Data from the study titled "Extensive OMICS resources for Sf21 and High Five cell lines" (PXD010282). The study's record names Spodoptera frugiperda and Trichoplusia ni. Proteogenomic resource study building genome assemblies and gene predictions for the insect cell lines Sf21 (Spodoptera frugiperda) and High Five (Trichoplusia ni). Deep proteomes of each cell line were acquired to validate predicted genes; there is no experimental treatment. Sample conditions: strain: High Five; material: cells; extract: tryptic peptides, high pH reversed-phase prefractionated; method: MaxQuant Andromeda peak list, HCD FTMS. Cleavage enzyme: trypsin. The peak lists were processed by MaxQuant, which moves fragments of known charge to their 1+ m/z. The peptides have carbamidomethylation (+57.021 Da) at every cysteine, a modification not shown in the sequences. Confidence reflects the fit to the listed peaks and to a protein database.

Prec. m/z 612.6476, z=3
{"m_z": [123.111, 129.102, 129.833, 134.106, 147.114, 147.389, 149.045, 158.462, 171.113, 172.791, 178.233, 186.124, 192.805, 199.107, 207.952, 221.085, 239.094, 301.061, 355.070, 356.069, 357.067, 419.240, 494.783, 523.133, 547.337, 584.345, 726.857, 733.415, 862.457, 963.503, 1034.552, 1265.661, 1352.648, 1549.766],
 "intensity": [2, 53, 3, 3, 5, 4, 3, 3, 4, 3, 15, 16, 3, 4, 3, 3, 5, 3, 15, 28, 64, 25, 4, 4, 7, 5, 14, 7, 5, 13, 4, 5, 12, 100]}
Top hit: TGKPTSTEATEWKPFR (prob. 0.99)
Molecular formula: C82H126N22O26; Monoisotopic mass: 1834.9214 Da; Mass error: -0.2 ppm; Cleavages seen: 8 of 15; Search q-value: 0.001; From protein: Carboxylic ester hydrolase (LOC113497344, A0A7E5VX24); Position in protein: 499-514; Taxon: Trichoplusia ni; Order not shown by the fragments: T1-K3, T5-E8, P14-R16
Peak annotations: 419.240 is y3, 547.337 is y4, 726.857 is y12(2+), 733.415 is y5, 862.457 is y6, 963.503 is y7, 1034.552 is y8, 1549.766 is y13